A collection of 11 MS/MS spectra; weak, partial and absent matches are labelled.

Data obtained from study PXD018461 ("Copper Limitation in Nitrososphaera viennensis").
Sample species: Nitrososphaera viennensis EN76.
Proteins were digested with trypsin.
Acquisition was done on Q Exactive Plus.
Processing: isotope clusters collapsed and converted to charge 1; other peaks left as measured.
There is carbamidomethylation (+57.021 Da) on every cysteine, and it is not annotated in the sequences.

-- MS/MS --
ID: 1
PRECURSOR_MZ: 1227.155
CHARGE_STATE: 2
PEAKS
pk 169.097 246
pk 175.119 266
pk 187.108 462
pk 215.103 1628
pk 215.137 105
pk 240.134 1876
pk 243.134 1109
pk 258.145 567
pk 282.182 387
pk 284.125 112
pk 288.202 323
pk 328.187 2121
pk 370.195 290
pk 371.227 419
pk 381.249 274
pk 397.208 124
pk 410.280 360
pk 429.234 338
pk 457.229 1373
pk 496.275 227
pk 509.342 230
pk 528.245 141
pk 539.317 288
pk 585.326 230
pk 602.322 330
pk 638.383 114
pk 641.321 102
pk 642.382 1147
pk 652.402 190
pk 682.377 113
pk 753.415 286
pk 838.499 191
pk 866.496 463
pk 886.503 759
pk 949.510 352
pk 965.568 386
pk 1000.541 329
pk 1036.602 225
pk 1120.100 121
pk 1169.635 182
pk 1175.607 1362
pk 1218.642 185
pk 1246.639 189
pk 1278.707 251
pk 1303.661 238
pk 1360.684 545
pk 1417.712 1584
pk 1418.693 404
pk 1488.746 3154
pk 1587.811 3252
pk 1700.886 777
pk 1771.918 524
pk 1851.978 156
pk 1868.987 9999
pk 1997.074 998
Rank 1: DVLEKPAIVAGGGAPEAYIANELR, probability 0.99
Assigned peaks:
175.119: y1
288.202: y2
602.322: y5
949.510: y8
1175.607: y10
1246.639: y11
1303.661: y12
1360.684: y13
1417.712: y14
1488.746: y15
1587.811: y16
1700.886: y17
1771.918: y18
1868.987: y19
1997.074: y20
1120.100: y22++
1169.635: y23++
215.103: b2
328.187: b3
457.229: b4
585.326: b5
682.377: b6
753.415: b7
866.496: b8
965.568: b9
1036.602: b10
1278.707: b14
1851.978: b19
187.108: a2
429.234: a4
838.499: a8
1218.642: precursor-NH3++
169.097: internal PA
215.137: internal LE-CO
240.134: internal EK-H2O
243.134: internal LE
258.145: internal EK
282.182: internal PAI
371.227: internal LEK
381.249: internal PAIV

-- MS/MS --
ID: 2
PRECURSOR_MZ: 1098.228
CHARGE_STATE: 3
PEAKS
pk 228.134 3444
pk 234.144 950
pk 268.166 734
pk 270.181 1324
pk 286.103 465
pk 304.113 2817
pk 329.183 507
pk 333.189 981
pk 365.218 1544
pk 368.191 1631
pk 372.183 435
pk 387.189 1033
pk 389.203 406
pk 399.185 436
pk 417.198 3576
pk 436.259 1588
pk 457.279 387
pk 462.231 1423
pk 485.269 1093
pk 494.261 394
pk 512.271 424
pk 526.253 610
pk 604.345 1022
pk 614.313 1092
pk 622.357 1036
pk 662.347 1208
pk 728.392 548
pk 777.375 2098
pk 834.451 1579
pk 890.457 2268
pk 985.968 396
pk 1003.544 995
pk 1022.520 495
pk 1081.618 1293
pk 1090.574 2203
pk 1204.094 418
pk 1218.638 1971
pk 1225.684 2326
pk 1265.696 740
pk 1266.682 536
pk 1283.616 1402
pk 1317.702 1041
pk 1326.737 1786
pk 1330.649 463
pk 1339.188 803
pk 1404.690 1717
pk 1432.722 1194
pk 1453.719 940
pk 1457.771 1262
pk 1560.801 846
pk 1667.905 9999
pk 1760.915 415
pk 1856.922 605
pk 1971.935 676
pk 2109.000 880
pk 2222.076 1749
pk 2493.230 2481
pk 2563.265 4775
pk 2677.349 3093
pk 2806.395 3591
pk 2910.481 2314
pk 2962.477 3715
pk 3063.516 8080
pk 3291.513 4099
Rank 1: SVPAPVAPDMPQAGTLSIQDVQSLLDSIESAR, probability 0.90
Assigned peaks:
333.189: y3
462.231: y4
662.347: y6
777.375: y7
890.457: y8
1003.544: y9
1090.574: y10
1218.638: y11
1317.702: y12
1432.722: y13
1560.801: y14
1760.915: y16
622.357: b7
604.345: b7-H2O

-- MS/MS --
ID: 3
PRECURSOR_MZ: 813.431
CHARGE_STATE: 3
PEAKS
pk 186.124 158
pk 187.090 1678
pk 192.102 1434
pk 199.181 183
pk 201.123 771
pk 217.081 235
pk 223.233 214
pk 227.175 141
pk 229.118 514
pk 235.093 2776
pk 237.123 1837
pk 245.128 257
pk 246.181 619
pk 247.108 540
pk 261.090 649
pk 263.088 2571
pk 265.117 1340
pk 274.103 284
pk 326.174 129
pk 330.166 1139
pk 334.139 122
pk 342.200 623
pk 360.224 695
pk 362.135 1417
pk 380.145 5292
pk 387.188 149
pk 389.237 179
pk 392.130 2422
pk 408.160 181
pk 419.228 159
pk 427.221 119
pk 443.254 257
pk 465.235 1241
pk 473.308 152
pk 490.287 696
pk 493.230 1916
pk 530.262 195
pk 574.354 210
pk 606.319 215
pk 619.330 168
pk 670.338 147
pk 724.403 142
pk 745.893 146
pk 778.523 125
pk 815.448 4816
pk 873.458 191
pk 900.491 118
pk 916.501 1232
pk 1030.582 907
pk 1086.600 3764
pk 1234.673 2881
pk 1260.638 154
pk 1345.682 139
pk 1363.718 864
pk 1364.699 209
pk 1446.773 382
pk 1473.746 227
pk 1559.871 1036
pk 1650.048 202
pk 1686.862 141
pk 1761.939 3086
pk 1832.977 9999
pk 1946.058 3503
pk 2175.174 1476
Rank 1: YTDLIASDISTNVSRDLTLNVK, probability 0.99
Assigned peaks:
246.181: y2
360.224: y3
473.308: y4
574.354: y5
1446.773: y13
1559.871: y14
1761.939: y16
1832.977: y17
1946.058: y18
265.117: b2
380.145: b3
493.230: b4
606.319: b5
247.108: b2-H2O
362.135: b3-H2O
237.123: a2
465.235: a4
199.181: internal LI-CO
201.123: internal IS
217.081: internal TD
227.175: internal LI
229.118: internal DL
274.103: internal ASD
330.166: internal TDL
342.200: internal DLI
387.188: internal IASD

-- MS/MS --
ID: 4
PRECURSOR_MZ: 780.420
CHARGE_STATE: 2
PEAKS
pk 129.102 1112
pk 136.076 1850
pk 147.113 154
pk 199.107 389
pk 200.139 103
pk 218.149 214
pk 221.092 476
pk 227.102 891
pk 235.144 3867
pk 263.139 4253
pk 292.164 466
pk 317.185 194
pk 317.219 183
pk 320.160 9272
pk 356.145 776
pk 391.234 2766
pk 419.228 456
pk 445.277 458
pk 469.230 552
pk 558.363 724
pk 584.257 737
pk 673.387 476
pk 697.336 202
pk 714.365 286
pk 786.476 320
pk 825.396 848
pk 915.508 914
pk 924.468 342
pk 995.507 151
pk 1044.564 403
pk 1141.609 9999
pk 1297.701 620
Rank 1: VYGVPEEIDLQVAK, probability 0.99
Assigned peaks:
147.113: y1
218.149: y2
317.219: y3
445.277: y4
558.363: y5
673.387: y6
786.476: y7
915.508: y8
1044.564: y9
1141.609: y10
1297.701: y12
263.139: b2
320.160: b3
419.228: b4
129.102: y1-H2O
200.139: y2-H2O
235.144: a2
292.164: a3
391.234: a4
199.107: internal PE-CO
221.092: internal YG
227.102: internal PE
356.145: internal PEE
469.230: internal PEEI
584.257: internal PEEID
697.336: internal PEEIDL
136.076: imm Y

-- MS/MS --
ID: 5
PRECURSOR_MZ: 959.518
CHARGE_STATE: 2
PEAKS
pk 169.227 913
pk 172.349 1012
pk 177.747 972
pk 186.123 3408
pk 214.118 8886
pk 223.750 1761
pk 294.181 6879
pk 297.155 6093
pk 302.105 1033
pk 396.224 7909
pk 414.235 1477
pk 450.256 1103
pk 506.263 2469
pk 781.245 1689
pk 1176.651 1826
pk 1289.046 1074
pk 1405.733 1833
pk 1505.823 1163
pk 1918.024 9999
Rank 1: NVTVVNDIDKVKSPDFK, probability 0.90
Assigned peaks:
294.181: y2
506.263: y4
1176.651: y10
1405.733: y12
214.118: b2
414.235: b4
297.155: b3-H2O
396.224: b4-H2O
186.123: a2
1918.024: precursor

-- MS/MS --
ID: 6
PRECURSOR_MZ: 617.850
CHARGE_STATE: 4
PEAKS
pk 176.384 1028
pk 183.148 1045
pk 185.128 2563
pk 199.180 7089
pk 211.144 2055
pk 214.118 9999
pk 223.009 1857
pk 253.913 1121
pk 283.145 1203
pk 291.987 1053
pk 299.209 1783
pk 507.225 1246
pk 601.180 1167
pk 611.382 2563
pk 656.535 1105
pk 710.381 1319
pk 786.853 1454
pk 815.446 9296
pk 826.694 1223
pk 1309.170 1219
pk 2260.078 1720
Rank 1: AAAIIINATPLVDITKDLKECAK, probability 0.60
Assigned peaks:
507.225: y4
710.381: y12++
815.446: y14++
214.118: b3
183.148: internal PL-CO
185.128: internal AI
211.144: internal PL

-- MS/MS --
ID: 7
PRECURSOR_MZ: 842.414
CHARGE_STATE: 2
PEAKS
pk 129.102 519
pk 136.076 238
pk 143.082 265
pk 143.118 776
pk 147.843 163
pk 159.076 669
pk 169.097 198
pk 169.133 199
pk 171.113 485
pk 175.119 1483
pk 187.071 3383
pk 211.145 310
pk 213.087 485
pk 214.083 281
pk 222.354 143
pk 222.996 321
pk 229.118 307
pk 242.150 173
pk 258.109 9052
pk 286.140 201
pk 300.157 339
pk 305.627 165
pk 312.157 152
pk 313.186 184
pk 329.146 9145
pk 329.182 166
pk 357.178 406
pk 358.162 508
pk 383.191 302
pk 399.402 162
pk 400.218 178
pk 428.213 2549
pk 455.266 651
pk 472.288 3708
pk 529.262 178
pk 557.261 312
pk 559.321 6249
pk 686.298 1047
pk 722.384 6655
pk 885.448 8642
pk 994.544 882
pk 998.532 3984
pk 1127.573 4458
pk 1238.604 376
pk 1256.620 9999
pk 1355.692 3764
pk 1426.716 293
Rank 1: DAAAVEELYYSPSLR, probability 0.99
Assigned peaks:
175.119: y1
472.288: y4
559.321: y5
722.384: y6
885.448: y7
998.532: y8
1127.573: y9
1256.620: y10
1355.692: y11
1426.716: y12
187.071: b2
258.109: b3
329.146: b4
428.213: b5
557.261: b6
686.298: b7
455.266: y4-NH3
1238.604: y10-H2O
159.076: a2
400.218: a5
529.262: a6
143.082: internal AA
143.118: internal AV-CO
171.113: internal AV
229.118: internal VE
242.150: internal AAV
300.157: internal AVE
313.186: internal AAAV
358.162: internal VEE
136.076: imm Y

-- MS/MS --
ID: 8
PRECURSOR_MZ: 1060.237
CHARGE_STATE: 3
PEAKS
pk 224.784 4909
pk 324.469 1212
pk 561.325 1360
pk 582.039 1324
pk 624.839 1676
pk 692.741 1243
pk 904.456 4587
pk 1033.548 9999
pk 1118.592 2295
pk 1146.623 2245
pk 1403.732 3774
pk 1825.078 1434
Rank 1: IYKRNPTFIDLSDLVEQISNTGLAETLK, probability 0.60
Assigned peaks:
561.325: y5
1033.548: y10
1146.623: y11
1403.732: y13
624.839: b10++

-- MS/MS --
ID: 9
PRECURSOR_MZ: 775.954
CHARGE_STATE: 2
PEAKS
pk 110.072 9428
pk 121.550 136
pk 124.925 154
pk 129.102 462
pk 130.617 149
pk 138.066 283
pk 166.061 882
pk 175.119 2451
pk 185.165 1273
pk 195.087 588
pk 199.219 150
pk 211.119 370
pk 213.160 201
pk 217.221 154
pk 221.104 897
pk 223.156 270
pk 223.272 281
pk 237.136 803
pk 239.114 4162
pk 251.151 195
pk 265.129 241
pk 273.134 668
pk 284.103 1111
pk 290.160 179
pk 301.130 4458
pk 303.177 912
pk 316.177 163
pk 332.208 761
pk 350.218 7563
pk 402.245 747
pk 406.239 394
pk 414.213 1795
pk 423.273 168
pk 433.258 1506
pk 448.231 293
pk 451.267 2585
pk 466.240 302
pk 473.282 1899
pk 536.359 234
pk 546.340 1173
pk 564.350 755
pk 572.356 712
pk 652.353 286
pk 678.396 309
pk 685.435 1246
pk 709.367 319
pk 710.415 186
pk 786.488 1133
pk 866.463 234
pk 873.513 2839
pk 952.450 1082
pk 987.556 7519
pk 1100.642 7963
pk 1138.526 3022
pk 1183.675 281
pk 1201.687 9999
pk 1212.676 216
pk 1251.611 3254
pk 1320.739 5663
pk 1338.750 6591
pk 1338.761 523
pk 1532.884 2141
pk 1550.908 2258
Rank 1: LVHTLNSTLVAVQR, probability 0.99
Assigned peaks:
175.119: y1
303.177: y2
402.245: y3
473.282: y4
572.356: y5
685.435: y6
786.488: y7
873.513: y8
987.556: y9
1100.642: y10
1201.687: y11
1338.750: y12
213.160: b2
350.218: b3
451.267: b4
564.350: b5
678.396: b6
1183.675: y11-H2O
1320.739: y12-H2O
332.208: b3-H2O
433.258: b4-H2O
546.340: b5-H2O
185.165: a2
423.273: a4
536.359: a5
1550.908: precursor
211.119: internal HT-CO
221.104: internal HT-H2O
237.136: internal VH
239.114: internal HT
466.240: internal HTLN
110.072: imm H

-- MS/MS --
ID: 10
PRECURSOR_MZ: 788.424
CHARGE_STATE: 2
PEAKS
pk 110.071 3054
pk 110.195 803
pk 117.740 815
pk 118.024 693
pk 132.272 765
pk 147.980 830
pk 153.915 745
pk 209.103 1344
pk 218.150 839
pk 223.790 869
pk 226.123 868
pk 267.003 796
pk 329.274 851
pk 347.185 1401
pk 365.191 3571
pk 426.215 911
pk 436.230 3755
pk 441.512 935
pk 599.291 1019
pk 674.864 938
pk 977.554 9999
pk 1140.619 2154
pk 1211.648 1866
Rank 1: NIHAYPILVEGHGR, probability 0.90
Assigned peaks:
426.215: y4
977.554: y9
1140.619: y10
1211.648: y11
674.864: y12++
365.191: b3
436.230: b4
599.291: b5
347.185: b3-H2O
209.103: internal HA
110.071: imm H

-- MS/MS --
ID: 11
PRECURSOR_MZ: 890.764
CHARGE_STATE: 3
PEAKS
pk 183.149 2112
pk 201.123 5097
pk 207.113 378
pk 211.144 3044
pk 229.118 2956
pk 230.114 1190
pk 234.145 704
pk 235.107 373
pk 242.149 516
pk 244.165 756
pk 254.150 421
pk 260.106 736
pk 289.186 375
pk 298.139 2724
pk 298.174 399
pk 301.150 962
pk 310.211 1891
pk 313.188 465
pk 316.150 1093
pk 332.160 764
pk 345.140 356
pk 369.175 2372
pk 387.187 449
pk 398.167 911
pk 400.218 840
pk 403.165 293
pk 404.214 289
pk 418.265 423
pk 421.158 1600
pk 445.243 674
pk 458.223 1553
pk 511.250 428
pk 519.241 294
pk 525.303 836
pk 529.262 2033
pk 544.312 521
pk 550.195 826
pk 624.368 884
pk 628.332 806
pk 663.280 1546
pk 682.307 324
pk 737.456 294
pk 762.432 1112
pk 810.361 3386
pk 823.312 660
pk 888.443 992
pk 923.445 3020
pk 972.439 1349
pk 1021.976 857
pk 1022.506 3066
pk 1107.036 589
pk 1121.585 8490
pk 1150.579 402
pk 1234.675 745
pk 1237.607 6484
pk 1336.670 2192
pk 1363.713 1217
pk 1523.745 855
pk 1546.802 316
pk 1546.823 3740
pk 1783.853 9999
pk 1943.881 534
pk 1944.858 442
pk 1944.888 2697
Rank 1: DLSAAAVVCPYCELPFDSKEALSK, probability 0.99
Assigned peaks:
234.145: y2
418.265: y4
762.432: y7
1121.585: y10
1234.675: y11
1363.713: y12
1523.745: y13
1783.853: y15
1943.881: y16
972.439: y16++
1021.976: y17++
1107.036: y19++
229.118: b2
316.150: b3
387.187: b4
458.223: b5
529.262: b6
628.332: b7
298.139: b3-H2O
369.175: b4-H2O
511.250: b6-H2O
201.123: a2
183.149: internal LP-CO
211.144: internal LP
230.114: internal SAA
242.149: internal AAV
260.106: internal VC
301.150: internal SAAA
313.188: internal AAAV
403.165: internal CEL
550.195: internal PYCE
663.280: internal PYCEL